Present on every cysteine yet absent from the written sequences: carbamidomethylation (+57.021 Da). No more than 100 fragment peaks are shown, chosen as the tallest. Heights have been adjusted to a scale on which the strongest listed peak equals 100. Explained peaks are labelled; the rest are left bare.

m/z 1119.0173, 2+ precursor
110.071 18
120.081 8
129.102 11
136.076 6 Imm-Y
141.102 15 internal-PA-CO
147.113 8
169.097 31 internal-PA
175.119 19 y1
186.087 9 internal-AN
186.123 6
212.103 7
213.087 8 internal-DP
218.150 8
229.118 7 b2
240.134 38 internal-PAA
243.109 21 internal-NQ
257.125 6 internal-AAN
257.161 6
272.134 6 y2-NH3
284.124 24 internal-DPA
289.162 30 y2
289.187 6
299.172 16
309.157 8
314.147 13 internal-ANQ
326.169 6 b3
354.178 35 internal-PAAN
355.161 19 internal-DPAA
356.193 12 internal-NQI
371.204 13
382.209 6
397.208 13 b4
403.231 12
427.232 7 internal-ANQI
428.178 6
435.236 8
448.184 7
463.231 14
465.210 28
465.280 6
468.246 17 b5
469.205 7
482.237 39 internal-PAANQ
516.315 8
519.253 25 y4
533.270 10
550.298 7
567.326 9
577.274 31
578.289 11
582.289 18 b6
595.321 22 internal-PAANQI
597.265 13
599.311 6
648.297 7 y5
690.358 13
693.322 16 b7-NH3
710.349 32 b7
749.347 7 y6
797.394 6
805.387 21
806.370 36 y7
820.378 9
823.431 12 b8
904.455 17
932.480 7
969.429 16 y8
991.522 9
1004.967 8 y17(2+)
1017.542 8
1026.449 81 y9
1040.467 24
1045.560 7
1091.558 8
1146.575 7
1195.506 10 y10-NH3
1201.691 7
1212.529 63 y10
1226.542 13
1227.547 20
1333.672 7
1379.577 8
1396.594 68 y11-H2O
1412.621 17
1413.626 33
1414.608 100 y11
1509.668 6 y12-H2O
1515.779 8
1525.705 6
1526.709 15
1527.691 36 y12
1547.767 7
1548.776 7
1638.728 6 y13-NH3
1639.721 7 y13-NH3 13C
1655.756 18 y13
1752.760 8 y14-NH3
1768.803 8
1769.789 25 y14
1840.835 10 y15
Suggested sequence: IDPAANQIW(ox)WGYGTETENR 90%
Mods: oxidation on W9 | Formula: C99H141N27O33 | Calculated mass: 2236.0185 Da | Mass error: +0.7 ppm

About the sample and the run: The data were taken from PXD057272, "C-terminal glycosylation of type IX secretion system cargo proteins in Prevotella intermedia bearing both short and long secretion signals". Organism: Prevotella intermedia ATCC 25611 = DSM 20706. Experimental condition: strain: ATCC 25611; medium: brain-heart infusion and tryptic soy broth with hemin, vitamin K and cysteine; time: 24 h growth. The digest was prepared with trypsin. Recorded on Orbitrap Fusion Lumos.